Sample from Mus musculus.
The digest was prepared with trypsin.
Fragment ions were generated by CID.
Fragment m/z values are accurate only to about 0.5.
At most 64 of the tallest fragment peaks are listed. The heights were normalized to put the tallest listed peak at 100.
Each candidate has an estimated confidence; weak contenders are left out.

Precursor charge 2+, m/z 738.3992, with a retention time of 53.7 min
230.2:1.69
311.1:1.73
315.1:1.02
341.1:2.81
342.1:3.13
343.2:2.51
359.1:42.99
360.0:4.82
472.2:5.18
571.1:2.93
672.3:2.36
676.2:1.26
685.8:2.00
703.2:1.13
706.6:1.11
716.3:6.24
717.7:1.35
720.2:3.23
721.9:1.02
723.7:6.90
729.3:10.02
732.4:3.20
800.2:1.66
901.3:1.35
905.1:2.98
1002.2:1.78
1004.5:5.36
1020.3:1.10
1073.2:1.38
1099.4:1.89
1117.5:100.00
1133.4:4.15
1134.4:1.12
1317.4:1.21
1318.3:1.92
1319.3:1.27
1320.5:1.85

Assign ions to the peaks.
* 341.1 = y3-H2O
* 342.1 = y3-NH3
* 359.1 = y3
* 360.0 = y3 iso1
* 472.2 = b2
* 571.1 = b3
* 672.3 = b4
* 729.3 = p-H2O^2+
* 905.1 = y8
* 1004.5 = y9
* 1117.5 = b8
* 1133.4 = y10
* 1134.4 = y10 iso1

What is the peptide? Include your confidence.
(+229.16)-LEVTQTTDPSR
Assignment confidence: very high